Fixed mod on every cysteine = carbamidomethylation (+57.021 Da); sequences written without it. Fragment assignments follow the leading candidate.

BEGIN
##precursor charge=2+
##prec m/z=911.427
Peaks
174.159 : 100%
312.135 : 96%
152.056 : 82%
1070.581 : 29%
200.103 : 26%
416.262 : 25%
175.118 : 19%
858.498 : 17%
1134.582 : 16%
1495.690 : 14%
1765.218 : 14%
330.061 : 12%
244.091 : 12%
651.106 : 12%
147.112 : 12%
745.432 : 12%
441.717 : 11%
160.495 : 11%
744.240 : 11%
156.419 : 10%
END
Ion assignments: 175.118 y1 | 200.103 b2 | 416.262 y3 | 745.432 y6 | 858.498 y7 | 1070.581 y9-CH4SO | 1134.582 y9
Peptide: AQQDNMEM[Oxidation]LDTILQR
Chance of being right: 85%
Lower-ranked matches: nothing close
Calculated monoisotopic mass: 1820.8397 Da
Cleavages seen: 6 of 14
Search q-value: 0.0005
Taxon: Caenorhabditis elegans
Observed mass: 1820.839 Da

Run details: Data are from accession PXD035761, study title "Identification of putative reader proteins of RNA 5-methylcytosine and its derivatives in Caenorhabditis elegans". Sample species: Caenorhabditis elegans. Recorded for this sample: material: whole worm lysate, RNA bait pulldown; time: gravid adult; medium: NGM plates with E. coli HB101. Protein cleavage by trypsin. Source instrument: Q Exactive. Note that fragments of known charge are reported as if singly charged.